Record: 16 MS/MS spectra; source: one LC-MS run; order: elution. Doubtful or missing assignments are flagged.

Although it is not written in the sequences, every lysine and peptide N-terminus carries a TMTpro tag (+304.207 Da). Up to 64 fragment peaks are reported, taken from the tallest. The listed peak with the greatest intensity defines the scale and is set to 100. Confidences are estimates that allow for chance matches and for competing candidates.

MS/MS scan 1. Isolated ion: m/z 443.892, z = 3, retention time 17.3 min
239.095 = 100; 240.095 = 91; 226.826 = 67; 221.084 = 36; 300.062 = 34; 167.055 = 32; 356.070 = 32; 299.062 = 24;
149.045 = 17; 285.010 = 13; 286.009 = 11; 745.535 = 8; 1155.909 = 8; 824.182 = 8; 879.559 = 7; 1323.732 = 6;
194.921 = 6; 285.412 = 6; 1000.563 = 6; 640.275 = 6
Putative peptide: unknown

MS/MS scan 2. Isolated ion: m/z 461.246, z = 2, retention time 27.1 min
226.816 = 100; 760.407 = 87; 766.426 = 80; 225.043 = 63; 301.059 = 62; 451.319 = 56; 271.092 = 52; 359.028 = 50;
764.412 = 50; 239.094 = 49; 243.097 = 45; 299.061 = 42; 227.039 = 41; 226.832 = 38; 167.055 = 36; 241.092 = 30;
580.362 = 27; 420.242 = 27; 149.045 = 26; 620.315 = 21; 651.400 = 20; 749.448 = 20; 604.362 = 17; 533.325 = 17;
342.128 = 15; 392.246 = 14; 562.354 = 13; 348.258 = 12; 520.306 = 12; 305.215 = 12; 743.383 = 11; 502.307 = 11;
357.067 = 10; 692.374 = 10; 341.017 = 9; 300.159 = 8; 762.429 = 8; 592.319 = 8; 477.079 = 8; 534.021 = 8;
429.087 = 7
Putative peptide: unknown

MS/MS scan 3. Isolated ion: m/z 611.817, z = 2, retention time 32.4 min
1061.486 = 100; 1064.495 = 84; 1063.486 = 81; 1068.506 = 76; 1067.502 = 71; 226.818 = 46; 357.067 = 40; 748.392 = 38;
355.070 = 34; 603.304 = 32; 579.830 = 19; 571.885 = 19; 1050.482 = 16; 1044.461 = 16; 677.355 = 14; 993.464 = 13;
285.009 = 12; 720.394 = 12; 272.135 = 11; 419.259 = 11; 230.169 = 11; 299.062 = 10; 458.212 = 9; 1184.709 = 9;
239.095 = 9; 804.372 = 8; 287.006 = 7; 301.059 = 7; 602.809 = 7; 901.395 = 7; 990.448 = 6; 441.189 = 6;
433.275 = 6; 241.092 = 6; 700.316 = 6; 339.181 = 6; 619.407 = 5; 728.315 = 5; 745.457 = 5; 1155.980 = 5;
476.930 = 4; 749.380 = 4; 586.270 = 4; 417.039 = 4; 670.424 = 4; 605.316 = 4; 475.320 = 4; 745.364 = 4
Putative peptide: NSNGAWNR, moderate
Ions assigned: 603.304 is y5; 804.372 is y7; 419.259 is b1; 677.355 is b4; 748.392 is b5; 272.135 is y2-NH3; 458.212 is y3-NH3; 586.270 is y5-NH3; 700.316 is y6-NH3; 720.394 is a5; 602.809 is p-H2O(2+)

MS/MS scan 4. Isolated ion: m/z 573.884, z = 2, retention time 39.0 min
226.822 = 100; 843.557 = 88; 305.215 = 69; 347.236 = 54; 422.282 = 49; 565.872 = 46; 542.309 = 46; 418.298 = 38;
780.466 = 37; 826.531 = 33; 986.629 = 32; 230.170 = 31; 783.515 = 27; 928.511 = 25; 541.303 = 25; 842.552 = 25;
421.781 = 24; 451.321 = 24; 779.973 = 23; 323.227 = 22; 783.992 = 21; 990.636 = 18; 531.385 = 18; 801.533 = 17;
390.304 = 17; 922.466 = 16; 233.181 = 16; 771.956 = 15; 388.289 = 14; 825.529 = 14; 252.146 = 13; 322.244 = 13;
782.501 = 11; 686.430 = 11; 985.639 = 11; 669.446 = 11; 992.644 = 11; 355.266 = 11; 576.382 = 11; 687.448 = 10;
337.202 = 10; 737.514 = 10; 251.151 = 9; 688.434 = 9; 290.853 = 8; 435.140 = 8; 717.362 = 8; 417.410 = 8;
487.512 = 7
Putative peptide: unassigned

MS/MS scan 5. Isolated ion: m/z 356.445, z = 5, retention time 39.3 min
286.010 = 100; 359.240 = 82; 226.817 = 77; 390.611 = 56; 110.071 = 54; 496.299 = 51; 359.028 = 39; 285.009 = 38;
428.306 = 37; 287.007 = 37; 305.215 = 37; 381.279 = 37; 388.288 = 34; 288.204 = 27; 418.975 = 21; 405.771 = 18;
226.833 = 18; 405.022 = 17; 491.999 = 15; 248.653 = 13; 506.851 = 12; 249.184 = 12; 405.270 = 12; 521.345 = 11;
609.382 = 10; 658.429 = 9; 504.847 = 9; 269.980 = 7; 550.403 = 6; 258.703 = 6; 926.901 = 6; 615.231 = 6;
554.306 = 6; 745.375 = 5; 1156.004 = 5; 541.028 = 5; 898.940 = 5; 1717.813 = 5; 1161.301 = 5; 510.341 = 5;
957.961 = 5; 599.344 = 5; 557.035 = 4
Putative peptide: KKLHALR, high
Molecular formula: C63[13C]21H147N17[15N]6O17; Theoretical neutral mass: 1777.1872 Da
Ions assigned: 288.204 is y2; 359.240 is y3; 496.299 is y4; 248.653 is y4(2+); 609.382 is y5; 521.345 is y6(2+); 390.611 is b2(3+); 428.306 is b3(3+); 110.071 is immonium H; 305.215 is cleaved tag

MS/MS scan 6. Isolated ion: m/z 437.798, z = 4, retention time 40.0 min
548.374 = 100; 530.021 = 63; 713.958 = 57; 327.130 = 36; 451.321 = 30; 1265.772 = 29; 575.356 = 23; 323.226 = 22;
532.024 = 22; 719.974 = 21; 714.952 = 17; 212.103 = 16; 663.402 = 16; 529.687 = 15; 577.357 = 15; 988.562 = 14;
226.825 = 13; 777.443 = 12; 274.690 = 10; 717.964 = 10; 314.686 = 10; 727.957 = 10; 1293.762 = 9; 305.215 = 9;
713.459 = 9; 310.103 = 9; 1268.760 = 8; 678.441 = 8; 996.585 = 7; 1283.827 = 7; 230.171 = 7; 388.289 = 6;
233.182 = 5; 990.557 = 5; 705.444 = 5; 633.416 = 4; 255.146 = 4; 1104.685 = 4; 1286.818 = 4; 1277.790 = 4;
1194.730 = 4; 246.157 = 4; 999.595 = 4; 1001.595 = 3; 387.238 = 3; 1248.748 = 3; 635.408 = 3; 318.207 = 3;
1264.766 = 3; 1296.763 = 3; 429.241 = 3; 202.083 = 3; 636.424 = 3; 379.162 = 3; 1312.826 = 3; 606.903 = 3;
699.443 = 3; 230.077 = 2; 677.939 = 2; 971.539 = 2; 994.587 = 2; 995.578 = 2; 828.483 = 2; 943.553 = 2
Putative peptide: unidentified

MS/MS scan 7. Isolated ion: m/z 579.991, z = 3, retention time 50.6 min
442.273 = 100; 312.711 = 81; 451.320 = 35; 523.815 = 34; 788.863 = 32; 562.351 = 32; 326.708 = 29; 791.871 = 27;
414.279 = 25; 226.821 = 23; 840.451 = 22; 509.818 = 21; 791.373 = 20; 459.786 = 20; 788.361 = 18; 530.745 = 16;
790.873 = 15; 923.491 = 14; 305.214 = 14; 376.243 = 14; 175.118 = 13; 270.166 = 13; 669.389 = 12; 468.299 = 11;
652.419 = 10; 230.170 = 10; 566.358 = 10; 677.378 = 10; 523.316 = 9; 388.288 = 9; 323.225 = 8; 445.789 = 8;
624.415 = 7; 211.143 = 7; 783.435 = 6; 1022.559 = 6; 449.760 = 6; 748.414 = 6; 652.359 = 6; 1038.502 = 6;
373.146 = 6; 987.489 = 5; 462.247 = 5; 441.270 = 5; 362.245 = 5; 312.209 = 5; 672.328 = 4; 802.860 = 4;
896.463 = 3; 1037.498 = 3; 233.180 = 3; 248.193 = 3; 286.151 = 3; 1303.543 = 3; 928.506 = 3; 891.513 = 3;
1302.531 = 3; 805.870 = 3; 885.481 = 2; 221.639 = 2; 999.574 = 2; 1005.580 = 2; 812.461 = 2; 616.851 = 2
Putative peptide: no reliable match

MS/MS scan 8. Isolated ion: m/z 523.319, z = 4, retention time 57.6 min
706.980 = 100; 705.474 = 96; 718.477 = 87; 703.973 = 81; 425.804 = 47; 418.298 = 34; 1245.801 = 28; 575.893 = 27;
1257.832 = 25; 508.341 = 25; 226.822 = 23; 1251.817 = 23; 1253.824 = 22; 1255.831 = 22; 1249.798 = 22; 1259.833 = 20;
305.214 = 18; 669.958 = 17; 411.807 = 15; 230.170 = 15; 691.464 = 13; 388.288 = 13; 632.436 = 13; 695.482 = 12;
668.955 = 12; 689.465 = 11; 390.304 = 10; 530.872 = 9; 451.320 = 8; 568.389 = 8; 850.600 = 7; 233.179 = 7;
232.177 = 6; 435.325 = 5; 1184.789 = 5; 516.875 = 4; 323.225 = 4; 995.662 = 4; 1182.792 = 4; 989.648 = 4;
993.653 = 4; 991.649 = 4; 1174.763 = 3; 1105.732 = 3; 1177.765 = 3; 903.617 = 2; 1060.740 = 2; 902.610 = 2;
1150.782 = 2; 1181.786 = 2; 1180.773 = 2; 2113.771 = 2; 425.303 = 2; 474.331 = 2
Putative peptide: no peptide assigned

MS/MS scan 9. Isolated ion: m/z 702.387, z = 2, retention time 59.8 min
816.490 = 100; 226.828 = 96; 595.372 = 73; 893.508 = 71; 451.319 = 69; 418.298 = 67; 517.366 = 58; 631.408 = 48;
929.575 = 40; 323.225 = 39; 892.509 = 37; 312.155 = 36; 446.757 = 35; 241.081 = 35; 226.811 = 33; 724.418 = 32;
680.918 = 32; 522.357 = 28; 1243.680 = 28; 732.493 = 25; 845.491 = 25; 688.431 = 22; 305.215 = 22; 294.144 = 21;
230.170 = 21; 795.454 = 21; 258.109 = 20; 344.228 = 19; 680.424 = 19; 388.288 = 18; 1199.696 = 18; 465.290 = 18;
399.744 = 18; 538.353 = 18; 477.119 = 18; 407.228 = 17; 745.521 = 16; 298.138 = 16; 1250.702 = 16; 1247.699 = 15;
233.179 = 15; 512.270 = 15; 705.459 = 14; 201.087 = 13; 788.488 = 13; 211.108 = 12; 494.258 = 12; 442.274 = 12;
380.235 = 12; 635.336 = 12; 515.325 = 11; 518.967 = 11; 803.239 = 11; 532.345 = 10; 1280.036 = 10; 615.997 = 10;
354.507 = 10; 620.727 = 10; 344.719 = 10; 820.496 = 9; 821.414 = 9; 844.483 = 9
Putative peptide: unassigned

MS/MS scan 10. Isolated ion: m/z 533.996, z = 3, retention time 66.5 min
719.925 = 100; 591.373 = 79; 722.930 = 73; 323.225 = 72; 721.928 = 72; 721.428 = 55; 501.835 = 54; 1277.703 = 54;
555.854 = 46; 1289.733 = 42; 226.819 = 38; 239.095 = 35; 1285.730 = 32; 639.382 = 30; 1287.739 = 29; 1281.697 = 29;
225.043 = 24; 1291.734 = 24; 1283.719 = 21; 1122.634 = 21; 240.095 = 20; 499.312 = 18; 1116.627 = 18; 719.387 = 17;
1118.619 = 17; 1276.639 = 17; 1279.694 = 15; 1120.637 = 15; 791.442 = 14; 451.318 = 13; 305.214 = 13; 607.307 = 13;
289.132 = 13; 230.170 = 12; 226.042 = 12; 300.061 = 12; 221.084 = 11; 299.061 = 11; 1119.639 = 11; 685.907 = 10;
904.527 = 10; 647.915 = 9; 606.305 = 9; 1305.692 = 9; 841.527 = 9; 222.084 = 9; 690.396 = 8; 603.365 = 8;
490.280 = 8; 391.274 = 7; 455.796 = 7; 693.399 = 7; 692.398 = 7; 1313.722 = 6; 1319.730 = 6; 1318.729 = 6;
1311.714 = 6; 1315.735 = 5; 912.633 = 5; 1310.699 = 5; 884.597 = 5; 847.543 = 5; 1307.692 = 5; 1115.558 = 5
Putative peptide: none found

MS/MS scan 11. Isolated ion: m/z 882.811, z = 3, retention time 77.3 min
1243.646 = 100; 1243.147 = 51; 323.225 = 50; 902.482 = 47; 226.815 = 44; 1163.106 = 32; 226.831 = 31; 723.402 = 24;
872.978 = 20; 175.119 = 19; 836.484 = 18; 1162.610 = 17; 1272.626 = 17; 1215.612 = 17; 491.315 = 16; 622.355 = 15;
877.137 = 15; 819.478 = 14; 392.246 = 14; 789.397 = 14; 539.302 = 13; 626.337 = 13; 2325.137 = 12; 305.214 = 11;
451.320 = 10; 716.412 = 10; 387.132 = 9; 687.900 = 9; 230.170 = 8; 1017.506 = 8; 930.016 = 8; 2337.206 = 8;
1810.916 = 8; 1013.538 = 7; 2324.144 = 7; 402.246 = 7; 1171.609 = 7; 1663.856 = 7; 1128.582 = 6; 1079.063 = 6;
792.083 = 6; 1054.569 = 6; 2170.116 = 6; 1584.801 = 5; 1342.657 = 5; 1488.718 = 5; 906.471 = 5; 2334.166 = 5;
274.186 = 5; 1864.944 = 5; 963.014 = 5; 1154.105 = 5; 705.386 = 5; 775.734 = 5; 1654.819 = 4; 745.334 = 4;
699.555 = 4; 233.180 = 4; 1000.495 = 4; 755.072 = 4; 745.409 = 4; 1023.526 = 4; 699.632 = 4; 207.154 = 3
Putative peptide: no confident match

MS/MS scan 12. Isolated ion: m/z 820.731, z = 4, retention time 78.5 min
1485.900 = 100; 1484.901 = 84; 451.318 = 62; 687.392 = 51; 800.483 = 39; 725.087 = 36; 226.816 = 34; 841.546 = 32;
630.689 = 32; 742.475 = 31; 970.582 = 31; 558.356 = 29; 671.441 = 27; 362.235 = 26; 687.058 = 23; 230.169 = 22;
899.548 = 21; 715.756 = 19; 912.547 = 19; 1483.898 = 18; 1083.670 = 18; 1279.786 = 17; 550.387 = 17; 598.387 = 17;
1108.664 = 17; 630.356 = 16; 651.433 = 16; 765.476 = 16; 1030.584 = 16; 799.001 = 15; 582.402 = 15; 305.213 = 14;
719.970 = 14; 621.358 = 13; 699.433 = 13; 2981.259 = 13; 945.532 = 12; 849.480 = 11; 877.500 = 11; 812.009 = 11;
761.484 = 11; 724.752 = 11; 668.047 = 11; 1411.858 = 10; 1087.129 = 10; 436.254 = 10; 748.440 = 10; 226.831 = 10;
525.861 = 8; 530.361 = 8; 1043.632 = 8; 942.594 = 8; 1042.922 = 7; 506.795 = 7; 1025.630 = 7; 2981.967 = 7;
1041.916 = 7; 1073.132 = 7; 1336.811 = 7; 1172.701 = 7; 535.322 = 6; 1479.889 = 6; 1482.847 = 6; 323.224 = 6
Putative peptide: MVGGVTPGKGGTTHIGLPVFNTVK, very high
Molecular formula: C130[13C]21H250N32[15N]6O39S; Theoretical neutral mass: 3278.8995 Da
Ions assigned: 451.318 is y1; 550.387 is y2; 651.433 is y3; 765.476 is y4; 912.547 is y5; 1108.664 is y7; 436.254 is b1; 535.322 is b2; 849.480 is b6; 630.356 is b14(3+); 668.047 is b15(3+); 687.058 is b16(3+); 724.752 is b17(3+); 305.213 is cleaved tag; 630.689 is b14(3+) M+1; 687.392 is b16(3+) M+1

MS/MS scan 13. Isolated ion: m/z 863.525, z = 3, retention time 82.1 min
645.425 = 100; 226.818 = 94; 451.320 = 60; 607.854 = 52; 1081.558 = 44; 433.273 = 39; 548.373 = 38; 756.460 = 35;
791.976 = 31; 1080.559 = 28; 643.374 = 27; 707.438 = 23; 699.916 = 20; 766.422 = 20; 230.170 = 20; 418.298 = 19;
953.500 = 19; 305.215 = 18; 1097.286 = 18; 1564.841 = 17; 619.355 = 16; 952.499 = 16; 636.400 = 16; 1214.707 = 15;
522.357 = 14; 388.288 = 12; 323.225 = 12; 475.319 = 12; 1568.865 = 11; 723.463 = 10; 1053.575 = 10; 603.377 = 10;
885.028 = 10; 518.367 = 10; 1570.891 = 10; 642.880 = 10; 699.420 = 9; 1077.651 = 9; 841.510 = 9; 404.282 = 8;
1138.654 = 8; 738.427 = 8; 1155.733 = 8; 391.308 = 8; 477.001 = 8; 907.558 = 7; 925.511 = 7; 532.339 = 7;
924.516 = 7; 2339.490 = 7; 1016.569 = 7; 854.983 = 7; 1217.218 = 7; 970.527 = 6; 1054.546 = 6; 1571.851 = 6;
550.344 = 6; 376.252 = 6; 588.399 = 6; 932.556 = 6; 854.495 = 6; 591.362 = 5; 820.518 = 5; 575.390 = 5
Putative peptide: unidentified

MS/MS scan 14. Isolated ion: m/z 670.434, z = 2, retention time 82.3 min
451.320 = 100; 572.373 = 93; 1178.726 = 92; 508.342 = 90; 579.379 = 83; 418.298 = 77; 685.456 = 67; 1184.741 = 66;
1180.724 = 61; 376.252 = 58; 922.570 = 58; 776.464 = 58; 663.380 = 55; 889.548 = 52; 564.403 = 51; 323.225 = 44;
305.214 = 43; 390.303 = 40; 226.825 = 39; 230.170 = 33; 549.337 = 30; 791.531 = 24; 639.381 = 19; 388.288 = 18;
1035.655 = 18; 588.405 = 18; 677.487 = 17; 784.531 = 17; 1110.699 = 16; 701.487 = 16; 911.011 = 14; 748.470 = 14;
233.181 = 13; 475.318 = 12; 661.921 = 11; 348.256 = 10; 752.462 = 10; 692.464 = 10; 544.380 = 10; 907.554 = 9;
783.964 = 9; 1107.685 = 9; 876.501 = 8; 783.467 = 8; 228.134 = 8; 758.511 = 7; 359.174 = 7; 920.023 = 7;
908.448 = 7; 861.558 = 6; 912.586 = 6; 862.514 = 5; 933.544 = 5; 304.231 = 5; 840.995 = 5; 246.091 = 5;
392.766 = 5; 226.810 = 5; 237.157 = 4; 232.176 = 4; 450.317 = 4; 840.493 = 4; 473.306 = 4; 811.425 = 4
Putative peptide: LGLLGMK, moderate
Ions assigned: 451.320 is y1; 639.381 is y3; 752.462 is y4; 922.570 is y6; 418.298 is b1; 475.318 is b2; 588.405 is b3; 701.487 is b4; 758.511 is b5; 889.548 is b6; 390.303 is a1; 861.558 is a6; 661.921 is p-NH3(2+); 305.214 is cleaved tag

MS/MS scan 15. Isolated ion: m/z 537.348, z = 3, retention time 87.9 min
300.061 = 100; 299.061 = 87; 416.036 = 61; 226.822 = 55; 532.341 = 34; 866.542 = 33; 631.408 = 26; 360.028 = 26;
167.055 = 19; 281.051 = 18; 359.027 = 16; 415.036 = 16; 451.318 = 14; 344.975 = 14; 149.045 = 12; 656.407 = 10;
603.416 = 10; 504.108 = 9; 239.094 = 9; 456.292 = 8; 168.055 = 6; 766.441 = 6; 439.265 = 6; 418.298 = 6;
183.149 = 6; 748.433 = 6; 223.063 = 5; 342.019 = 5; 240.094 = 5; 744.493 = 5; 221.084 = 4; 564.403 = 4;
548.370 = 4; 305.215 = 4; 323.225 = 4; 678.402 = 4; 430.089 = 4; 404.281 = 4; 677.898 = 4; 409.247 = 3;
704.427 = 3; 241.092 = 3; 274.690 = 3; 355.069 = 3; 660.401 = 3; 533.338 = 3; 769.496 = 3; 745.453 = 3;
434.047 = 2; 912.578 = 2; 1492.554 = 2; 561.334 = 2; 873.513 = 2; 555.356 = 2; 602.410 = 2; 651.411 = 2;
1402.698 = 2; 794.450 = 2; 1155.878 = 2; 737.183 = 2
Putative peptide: LNVIPITVPALR, very high
Molecular formula: C69[13C]7H133N17[15N]2O18; Theoretical neutral mass: 1609.0252 Da
Ions assigned: 456.292 is y4; 555.356 is y5; 656.407 is y6; 769.496 is y7; 866.542 is y8; 418.298 is b1; 532.341 is b2; 631.408 is b3; 744.493 is b4; 439.265 is y4-NH3; 603.416 is a3; 305.215 is cleaved tag

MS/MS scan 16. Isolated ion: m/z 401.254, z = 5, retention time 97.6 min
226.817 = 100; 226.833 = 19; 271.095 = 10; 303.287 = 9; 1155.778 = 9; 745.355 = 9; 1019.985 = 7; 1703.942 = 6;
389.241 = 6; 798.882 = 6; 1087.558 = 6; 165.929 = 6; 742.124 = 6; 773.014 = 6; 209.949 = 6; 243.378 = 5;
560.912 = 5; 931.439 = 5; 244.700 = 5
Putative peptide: unidentified

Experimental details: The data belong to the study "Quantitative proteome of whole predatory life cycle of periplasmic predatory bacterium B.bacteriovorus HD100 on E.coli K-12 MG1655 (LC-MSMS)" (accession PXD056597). Species sampled: Bdellovibrio bacteriovorus HD100. Sample conditions: strain: HD100 and K-12 MG1655; material: cell pellet; genotype: wild type; medium: Ca/HEPES buffer. The enzyme used for digestion was trypsin. Instrument used: Orbitrap Fusion Lumos.